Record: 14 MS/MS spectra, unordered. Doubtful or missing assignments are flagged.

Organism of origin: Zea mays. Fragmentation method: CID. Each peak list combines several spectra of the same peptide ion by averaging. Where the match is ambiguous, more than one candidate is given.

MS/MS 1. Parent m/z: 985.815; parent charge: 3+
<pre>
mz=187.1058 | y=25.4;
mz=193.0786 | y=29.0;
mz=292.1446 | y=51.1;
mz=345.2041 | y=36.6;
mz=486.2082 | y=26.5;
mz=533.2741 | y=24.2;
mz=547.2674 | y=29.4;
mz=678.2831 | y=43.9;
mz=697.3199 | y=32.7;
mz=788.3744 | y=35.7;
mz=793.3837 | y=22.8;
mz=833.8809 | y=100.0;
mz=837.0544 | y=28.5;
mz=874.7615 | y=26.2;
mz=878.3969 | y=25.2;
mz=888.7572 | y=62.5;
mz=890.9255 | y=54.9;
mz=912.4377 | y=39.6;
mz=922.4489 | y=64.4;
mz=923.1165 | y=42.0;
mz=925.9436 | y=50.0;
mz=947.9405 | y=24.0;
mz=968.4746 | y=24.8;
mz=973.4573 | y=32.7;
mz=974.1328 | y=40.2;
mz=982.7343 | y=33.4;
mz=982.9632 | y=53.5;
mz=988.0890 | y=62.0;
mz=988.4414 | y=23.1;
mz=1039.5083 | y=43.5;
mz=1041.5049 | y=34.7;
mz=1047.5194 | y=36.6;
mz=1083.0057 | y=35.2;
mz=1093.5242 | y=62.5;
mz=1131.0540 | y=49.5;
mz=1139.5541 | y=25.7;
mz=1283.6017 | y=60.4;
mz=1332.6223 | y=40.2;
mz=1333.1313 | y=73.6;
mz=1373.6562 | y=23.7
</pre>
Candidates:
- SAQHLQQSNVSTEQQLANLSLN(deam)DGVVSS [0.90]
Modified residues: deamidation on N22
Intensity explained: 52%
Backbone bonds with an ion: 10 of 27
Order not fixed by the main ion series: S1-Q7, S8-V10, S11-Q15, L16-A17, N22-V25
Assigned peaks: 833.8809 is b15(2+), 1333.1313 is b25(2+) iso1, 1093.5242 is b10, 982.9632 is b18(2+), 292.1446 is y3, 925.9436 is b17(2+), 1131.0540 is b21-17(2+), 678.2831 is y7, 1039.5083 is b19(2+), 1332.6223 is b25(2+), 1083.0057 is b20(2+), 697.3199 is b13-17(2+), 973.4573 is y10-18, 547.2674 is b10(2+), 193.0786 is y2, 1139.5541 is b21(2+), 187.1058 is VS internal, 878.3969 is y9, 1373.6562 is b26-17(2+), 793.3837 is b7

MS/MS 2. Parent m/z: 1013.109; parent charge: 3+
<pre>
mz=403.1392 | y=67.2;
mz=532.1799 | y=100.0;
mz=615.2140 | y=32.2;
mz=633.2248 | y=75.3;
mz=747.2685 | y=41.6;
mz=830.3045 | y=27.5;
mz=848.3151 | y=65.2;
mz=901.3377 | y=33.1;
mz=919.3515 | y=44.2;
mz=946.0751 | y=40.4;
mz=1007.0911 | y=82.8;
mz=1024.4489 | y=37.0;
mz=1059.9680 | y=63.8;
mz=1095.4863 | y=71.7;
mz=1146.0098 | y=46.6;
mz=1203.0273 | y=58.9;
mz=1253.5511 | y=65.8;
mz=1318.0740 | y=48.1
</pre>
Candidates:
- SDAEETNTAAEEASETAEEEEAEKPEIK [0.90]
Modified residues: none
Intensity explained: 96%
Backbone bonds with an ion: 7 of 27
Order not fixed by the main ion series: S1-E4, E11-K28
Assigned peaks: 532.1799 is b5, 1007.0911 is p-18(3+), 633.2248 is b6, 1095.4863 is y20(2+), 403.1392 is b4, 1253.5511 is y23(2+), 848.3151 is b8, 1059.9680 is y19(2+), 1203.0273 is y22(2+), 1318.0740 is y24(2+), 1146.0098 is y21(2+), 919.3515 is b9, 747.2685 is b7, 1024.4489 is y18(2+), 901.3377 is b9-18, 615.2140 is b6-18, 830.3045 is b8-18

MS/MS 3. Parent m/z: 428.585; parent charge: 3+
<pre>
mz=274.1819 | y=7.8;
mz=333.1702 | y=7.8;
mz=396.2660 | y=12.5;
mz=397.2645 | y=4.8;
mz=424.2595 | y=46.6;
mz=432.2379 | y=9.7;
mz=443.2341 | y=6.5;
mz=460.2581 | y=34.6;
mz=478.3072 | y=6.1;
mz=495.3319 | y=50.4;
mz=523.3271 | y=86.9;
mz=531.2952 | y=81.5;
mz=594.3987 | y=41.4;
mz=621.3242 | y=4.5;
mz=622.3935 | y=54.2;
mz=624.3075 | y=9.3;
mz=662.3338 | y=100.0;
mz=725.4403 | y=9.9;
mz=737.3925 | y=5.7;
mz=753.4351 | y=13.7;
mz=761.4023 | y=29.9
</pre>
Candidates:
- RPVAVVMAWVR [0.99]
Modified residues: none
Intensity explained: 93%
Backbone bonds with an ion: 6 of 10
Order not fixed by the main ion series: R1-A4, V10-R11
Assigned peaks: 662.3338 is y5, 523.3271 is b5, 531.2952 is y4, 622.3935 is b6, 495.3319 is a5, 424.2595 is b4, 594.3987 is a6, 460.2581 is y3, 761.4023 is y6, 753.4351 is b7, 396.2660 is a4, 725.4403 is a7, 274.1819 is y2, 443.2341 is y3-17, 397.2645 is a4 iso1

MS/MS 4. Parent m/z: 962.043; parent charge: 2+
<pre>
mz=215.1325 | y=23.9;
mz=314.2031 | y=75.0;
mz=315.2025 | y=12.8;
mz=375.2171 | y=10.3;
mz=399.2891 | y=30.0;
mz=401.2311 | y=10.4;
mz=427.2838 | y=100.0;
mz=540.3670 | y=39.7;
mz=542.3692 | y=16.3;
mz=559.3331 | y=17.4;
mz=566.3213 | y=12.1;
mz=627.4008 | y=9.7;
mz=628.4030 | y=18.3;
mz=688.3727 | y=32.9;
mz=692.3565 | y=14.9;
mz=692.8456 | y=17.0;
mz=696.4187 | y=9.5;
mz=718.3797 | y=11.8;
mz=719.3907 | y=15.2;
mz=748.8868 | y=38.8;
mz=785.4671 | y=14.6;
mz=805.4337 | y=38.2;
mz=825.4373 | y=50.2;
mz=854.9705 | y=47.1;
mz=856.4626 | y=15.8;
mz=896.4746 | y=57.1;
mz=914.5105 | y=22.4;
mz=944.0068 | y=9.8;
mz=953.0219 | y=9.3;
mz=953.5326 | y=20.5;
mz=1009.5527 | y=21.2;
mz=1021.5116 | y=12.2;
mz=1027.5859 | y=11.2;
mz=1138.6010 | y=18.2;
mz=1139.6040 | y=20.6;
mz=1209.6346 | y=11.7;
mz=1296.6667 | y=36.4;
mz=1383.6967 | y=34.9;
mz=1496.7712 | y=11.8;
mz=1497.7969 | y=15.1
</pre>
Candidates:
- TLVIISSAELAHEALVEK [0.99]
Modified residues: none
Intensity explained: 88%
Backbone bonds with an ion: 14 of 17
Order not fixed by the main ion series: T1-L2, V16-K18
Assigned peaks: 427.2838 is b4, 314.2031 is b3, 896.4746 is y8, 825.4373 is y7, 854.9705 is y16(2+), 540.3670 is b5, 748.8868 is y14(2+), 805.4337 is y15(2+), 1296.6667 is y12, 1383.6967 is y13, 688.3727 is y6, 399.2891 is a4, 215.1325 is b2, 914.5105 is b9, 1009.5527 is y9, 1139.6040 is y10 iso1, 953.5326 is p-17(2+), 1138.6010 is y10, 559.3331 is y5, 1497.7969 is y14 iso1, 692.3565 is y13(2+), 785.4671 is b8, 315.2025 is b3 iso1, 1496.7712 is y14, 718.3797 is b14(2+), 1209.6346 is y11, 1027.5859 is b10, 401.2311 is IISS internal, 375.2171 is y3, 627.4008 is b6, 696.4187 is b7-18, 953.0219 is p-18(2+)

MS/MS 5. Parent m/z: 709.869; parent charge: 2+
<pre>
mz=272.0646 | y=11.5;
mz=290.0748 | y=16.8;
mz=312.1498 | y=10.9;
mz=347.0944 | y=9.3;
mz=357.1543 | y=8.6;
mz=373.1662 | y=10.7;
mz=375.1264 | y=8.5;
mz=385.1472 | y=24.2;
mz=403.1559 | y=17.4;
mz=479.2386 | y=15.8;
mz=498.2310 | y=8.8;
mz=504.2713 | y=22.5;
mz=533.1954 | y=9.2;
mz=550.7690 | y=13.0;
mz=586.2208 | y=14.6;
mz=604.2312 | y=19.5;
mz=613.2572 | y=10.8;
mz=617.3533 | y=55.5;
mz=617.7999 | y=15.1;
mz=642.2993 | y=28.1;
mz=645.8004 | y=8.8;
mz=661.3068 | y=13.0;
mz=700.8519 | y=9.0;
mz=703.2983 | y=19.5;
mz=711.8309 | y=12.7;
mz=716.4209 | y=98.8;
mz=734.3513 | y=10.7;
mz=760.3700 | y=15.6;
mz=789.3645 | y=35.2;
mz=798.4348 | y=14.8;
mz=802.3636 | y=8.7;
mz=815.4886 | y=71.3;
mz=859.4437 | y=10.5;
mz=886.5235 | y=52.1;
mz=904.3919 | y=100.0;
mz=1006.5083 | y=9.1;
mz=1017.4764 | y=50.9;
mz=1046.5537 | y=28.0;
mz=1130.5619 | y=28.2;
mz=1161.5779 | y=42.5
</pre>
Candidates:
- SAVDC(cam)AVVLDTIR [0.99]
Modified residues: carbamidomethylation on C5
Intensity explained: 49%
Backbone bonds with an ion: 7 of 12
Order not fixed by the main ion series: S1-V3, D10-R13
Assigned peaks: 716.4209 is y6, 815.4886 is y7, 617.3533 is y5, 886.5235 is y8, 1161.5779 is y10, 1046.5537 is y9, 504.2713 is y4, 604.2312 is b6, 703.2983 is b7, 586.2208 is b6-18, 373.1662 is b4, 347.0944 is DC(cam)A internal, 533.1954 is b5, 700.8519 is p-18(2+), 802.3636 is b8, 375.1264 is VDC(cam) internal

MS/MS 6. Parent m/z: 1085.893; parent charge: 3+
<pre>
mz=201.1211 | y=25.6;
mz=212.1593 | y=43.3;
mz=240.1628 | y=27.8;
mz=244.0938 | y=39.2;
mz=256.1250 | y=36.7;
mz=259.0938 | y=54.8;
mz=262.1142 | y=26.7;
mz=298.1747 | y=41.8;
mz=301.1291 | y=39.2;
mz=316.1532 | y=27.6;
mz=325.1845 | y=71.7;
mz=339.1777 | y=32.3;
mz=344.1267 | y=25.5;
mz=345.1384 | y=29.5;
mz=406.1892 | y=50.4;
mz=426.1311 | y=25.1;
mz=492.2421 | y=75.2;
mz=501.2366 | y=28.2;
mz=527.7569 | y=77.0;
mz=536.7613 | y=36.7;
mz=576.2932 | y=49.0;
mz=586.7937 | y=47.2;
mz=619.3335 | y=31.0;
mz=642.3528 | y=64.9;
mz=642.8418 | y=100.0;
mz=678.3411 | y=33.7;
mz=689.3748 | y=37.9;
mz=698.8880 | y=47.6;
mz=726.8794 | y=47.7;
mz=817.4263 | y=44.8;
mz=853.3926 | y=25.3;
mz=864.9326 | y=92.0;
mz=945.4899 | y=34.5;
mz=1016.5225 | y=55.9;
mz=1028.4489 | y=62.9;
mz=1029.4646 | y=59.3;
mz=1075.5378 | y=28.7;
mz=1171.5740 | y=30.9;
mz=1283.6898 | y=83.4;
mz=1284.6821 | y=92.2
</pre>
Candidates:
- RLNMAENATAVLSVEEMLPAVAQGAIGIAC(cam)R [0.90]
Modified residues: carbamidomethylation on C30
Intensity explained: 63%
Backbone bonds with an ion: 13 of 30
Order not fixed by the main ion series: R1-T9, S13-E16, P19-V21, G24-A25, G27-I28, A29-R31
Assigned peaks: 642.8418 is b12(2+), 1284.6821 is b12, 864.9326 is b16(2+), 1283.6898 is y13, 527.7569 is b10-18(2+), 492.2421 is b9-18(2+), 642.3528 is y13(2+), 1016.5225 is y10, 259.0938 is EE internal, 406.1892 is y3, 576.2932 is y5, 726.8794 is b14-18(2+), 698.8880 is y14(2+), 817.4263 is y8, 244.0938 is EN internal, 689.3748 is y6, 536.7613 is b10(2+), 945.4899 is y9, 1171.5740 is b11, 501.2366 is b9(2+), 316.1532 is SVE internal, 201.1211 is LS internal

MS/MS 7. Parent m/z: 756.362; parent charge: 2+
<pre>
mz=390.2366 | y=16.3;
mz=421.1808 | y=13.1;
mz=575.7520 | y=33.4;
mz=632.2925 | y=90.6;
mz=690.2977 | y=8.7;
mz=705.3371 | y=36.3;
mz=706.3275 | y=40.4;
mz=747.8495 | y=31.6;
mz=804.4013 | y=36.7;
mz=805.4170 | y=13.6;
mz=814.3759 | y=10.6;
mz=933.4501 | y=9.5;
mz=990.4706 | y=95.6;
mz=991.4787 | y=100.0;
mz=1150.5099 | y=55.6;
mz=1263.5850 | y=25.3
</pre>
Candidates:
- TFLC(cam)GEVDEASKR [0.99]
Modified residues: carbamidomethylation on C4
Intensity explained: 92%
Backbone bonds with an ion: 7 of 12
Order not fixed by the main ion series: T1-F2, D8-A10, S11-R13
Assigned peaks: 991.4787 is y9 iso1, 990.4706 is y9, 632.2925 is y11(2+), 1150.5099 is y10, 804.4013 is y7, 705.3371 is y6, 575.7520 is y10(2+), 747.8495 is p-17(2+), 1263.5850 is y11, 390.2366 is y3, 805.4170 is y7 iso1, 421.1808 is FLC(cam) internal, 933.4501 is y8, 690.2977 is b6-18

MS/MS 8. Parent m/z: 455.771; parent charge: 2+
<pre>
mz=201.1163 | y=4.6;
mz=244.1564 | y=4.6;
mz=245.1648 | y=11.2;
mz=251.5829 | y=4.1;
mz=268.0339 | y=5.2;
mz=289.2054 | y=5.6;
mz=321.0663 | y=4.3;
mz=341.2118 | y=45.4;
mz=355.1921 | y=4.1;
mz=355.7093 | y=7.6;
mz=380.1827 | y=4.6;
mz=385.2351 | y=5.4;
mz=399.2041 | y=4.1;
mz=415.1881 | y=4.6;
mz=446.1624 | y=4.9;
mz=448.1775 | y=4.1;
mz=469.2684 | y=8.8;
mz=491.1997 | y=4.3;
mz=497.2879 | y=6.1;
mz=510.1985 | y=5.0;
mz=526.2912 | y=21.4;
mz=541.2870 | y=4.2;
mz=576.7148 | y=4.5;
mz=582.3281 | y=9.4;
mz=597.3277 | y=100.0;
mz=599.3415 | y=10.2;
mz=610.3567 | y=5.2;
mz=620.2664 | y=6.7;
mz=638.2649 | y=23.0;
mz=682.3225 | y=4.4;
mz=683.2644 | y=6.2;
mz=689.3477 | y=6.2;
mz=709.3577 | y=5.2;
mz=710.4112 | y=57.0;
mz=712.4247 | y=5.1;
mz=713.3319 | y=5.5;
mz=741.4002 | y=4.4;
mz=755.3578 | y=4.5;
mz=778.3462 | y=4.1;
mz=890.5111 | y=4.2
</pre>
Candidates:
- SLIAGGAPPK [0.99]
Modified residues: none
Intensity explained: 58%
Backbone bonds with an ion: 6 of 9
Order not fixed by the main ion series: S1-L2, G6-A7, P9-K10
Assigned peaks: 597.3277 is y7, 710.4112 is y8, 341.2118 is y3, 526.2912 is y6, 469.2684 is y5, 355.7093 is y8(2+), 385.2351 is b4, 201.1163 is b2, 244.1564 is y2

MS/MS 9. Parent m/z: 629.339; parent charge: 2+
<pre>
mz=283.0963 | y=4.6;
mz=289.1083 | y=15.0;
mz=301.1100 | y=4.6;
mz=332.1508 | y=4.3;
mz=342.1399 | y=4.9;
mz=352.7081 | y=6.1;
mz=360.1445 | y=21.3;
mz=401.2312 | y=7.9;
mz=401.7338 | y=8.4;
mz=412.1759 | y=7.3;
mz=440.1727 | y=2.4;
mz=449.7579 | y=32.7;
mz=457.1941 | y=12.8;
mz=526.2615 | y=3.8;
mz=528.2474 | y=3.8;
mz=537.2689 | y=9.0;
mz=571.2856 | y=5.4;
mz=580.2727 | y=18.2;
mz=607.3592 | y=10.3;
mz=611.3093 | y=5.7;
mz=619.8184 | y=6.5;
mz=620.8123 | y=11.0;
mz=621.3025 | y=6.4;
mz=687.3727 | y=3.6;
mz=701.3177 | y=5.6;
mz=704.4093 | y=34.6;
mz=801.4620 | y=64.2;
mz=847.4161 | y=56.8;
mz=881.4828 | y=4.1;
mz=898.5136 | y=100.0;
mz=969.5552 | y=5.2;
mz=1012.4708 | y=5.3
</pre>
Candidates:
- SSNAPPPPVHVR [0.99]
Modified residues: none
Intensity explained: 81%
Backbone bonds with an ion: 6 of 11
Order not fixed by the main ion series: S1-N3, P8-V9, H10-R12
Assigned peaks: 898.5136 is y8, 801.4620 is y7, 847.4161 is b9, 704.4093 is y6, 449.7579 is y8(2+), 360.1445 is b4, 289.1083 is b3, 457.1941 is b5, 620.8123 is p-17(2+), 607.3592 is y5, 401.2312 is y7(2+), 352.7081 is y6(2+), 969.5552 is y9, 342.1399 is b4-18, 332.1508 is a4, 881.4828 is y8-17, 687.3727 is y6-17, 440.1727 is b5-17

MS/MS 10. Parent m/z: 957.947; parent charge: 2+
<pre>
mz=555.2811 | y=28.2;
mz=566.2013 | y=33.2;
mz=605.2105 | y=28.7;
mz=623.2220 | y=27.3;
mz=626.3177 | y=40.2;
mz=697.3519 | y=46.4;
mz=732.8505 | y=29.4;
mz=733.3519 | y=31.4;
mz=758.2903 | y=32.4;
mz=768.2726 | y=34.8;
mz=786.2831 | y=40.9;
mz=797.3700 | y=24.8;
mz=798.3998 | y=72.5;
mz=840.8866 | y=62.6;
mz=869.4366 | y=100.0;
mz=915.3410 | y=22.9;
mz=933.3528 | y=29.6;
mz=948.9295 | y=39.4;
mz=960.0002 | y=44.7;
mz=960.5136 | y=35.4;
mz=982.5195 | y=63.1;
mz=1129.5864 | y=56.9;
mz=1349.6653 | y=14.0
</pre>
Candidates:
- SFSEN(deam)GYFLATAAHDGVK [0.99]
Modified residues: deamidation on N5
Intensity explained: 91%
Backbone bonds with an ion: 12 of 17
Order not fixed by the main ion series: S1-F2, H14-K18
Assigned peaks: 869.4366 is y9, 798.3998 is y8, 982.5195 is y10, 840.8866 is y16(2+), 1129.5864 is y11, 697.3519 is y7, 786.2831 is b7, 626.3177 is y6, 948.9295 is p-18(2+), 768.2726 is b7-18, 566.2013 is b5, 758.2903 is a7, 733.3519 is y14(2+) iso1, 933.3528 is b8, 732.8505 is y14(2+), 605.2105 is b6-18, 555.2811 is y5, 623.2220 is b6, 797.3700 is y15(2+), 915.3410 is b8-18, 1349.6653 is y13

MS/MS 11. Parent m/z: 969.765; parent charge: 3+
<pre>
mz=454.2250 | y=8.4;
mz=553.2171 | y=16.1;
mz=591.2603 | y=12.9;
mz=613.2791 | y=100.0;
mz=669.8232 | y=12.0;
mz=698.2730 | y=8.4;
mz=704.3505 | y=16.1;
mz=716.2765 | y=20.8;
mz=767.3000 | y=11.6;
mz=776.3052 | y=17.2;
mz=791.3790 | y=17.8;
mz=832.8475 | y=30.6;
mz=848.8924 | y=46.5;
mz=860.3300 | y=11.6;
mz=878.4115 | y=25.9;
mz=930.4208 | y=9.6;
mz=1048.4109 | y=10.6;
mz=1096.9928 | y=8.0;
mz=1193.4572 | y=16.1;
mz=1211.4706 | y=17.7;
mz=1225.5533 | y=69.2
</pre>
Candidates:
- SSYSQYGSSTYPSSSLPSYSSIDDVSR [0.90]
Modified residues: none
Intensity explained: 84%
Backbone bonds with an ion: 11 of 26
Order not fixed by the main ion series: S1-Q5, G7-S8, S9-T10, P12-S15, P17-Y19, D23-R27
Assigned peaks: 613.2791 is y11(2+), 1225.5533 is y11, 848.8924 is y16(2+), 878.4115 is y8, 716.2765 is b6, 791.3790 is y7, 1211.4706 is b11, 704.3505 is y6, 553.2171 is b5, 1193.4572 is b11-18, 591.2603 is y5, 669.8232 is y12(2+), 860.3300 is b8, 1048.4109 is b10, 930.4208 is y17(2+), 698.2730 is b6-18

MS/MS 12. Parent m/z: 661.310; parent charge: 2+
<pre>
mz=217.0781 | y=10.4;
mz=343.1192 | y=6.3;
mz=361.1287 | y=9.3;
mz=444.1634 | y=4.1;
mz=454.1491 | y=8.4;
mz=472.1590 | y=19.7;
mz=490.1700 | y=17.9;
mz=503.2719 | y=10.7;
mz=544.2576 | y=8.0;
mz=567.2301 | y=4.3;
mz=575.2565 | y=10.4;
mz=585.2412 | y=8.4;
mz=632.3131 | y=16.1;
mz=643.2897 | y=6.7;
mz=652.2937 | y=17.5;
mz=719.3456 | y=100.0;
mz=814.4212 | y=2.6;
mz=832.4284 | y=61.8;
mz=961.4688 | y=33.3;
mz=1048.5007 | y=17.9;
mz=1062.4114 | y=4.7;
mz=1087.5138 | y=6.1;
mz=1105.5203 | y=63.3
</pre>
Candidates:
- SEGSEISENEIK [0.99]
Modified residues: none
Intensity explained: 92%
Backbone bonds with an ion: 8 of 11
Order not fixed by the main ion series: S1-E2, N9-E10, I11-K12
Assigned peaks: 719.3456 is y6, 1105.5203 is y10, 832.4284 is y7, 961.4688 is y8, 472.1590 is b5-18, 1048.5007 is y9, 490.1700 is b5, 652.2937 is p-18(2+), 632.3131 is y5, 503.2719 is y4, 217.0781 is b2, 361.1287 is b4, 585.2412 is b6-18, 544.2576 is y10-18(2+), 343.1192 is b4-18, 1087.5138 is y10-18, 1062.4114 is b10, 814.4212 is y7-18

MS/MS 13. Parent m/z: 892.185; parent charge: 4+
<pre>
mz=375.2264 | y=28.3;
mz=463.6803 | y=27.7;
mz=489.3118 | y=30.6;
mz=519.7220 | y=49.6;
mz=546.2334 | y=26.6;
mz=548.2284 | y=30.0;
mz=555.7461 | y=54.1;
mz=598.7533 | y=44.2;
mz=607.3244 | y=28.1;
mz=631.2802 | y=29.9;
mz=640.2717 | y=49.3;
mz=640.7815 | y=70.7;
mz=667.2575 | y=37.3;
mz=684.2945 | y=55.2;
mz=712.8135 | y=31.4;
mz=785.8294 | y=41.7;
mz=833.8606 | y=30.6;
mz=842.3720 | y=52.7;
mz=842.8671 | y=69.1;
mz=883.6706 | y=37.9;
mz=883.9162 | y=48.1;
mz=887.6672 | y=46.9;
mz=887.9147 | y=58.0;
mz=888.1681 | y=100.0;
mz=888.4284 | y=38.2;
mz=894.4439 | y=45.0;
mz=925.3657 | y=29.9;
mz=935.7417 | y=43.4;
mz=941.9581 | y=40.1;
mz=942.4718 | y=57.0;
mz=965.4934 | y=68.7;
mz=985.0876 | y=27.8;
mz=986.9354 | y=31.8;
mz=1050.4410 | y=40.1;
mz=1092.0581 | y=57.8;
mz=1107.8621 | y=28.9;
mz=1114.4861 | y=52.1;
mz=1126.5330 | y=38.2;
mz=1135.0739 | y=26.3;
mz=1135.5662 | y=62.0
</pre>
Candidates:
- TSGN(deam)GNNHAAIASTSGELTWEKPIYSDFQILSR [0.60]
- TSGNGNN(deam)HAAIASTSGELTWEKPIYSDFQILSR [0.20]
- TSGNGN(deam)NHAAIASTSGELTWEKPIYSDFQILSR [0.10]
Positional isomers that this scan does not fully resolve.
Assigned peaks (best match): 888.1681 is p-17(4+) iso1, 640.7815 is b14-17(2+), 842.8671 is b18(2+) iso1, 965.4934 is y8, 1135.5662 is y19(2+) iso1, 887.9147 is p-17(4+), 942.4718 is y15(2+) iso1, 684.2945 is b15-17(2+), 842.3720 is b18(2+), 1114.4861 is b22(2+), 519.7220 is b11(2+), 640.2717 is b14-18(2+), 883.9162 is b19-18(2+), 887.6672 is p-18(4+), 598.7533 is b13(2+), 785.8294 is b17(2+), 941.9581 is y15(2+), 1050.4410 is b21(2+), 888.4284 is p-17(4+) iso2, 1126.5330 is y31(3+), 712.8135 is b16-17(2+), 833.8606 is b18-17(2+), 925.3657 is b10, 375.2264 is y3, 546.2334 is b12-18(2+), 1135.0739 is y19(2+)

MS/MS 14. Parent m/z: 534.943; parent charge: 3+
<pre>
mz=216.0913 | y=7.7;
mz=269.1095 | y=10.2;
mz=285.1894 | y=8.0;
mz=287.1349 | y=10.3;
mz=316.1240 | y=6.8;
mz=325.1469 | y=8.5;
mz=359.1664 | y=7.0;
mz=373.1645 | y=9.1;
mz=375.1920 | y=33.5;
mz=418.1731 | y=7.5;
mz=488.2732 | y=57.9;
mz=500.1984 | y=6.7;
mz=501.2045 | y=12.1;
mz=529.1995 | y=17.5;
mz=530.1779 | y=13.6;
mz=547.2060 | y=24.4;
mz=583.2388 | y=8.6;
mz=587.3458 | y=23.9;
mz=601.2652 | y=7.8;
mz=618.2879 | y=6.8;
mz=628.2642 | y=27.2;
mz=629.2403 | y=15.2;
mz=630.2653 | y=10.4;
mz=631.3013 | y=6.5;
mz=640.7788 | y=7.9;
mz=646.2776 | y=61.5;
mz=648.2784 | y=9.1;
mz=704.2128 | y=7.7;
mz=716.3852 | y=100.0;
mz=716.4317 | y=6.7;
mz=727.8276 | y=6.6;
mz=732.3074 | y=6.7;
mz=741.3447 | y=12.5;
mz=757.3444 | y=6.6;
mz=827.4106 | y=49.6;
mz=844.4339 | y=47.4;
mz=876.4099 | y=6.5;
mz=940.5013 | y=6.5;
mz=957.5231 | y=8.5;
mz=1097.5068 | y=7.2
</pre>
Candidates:
- QSAMEVLQEVLAER [0.99]
Modified residues: none
Intensity explained: 77%
Backbone bonds with an ion: 10 of 13
Order not fixed by the main ion series: Q1-S2, A12-R14
Assigned peaks: 716.3852 is y6, 646.2776 is b6, 488.2732 is y4, 827.4106 is y7-17, 844.4339 is y7, 375.1920 is y3, 628.2642 is b6-18, 547.2060 is b5, 587.3458 is y5, 529.1995 is b5-18, 629.2403 is b6-17, 530.1779 is b5-17, 741.3447 is b7-18, 287.1349 is b3, 957.5231 is y8, 216.0913 is b2, 418.1731 is b4, 1097.5068 is b10-18, 618.2879 is a6, 940.5013 is y8-17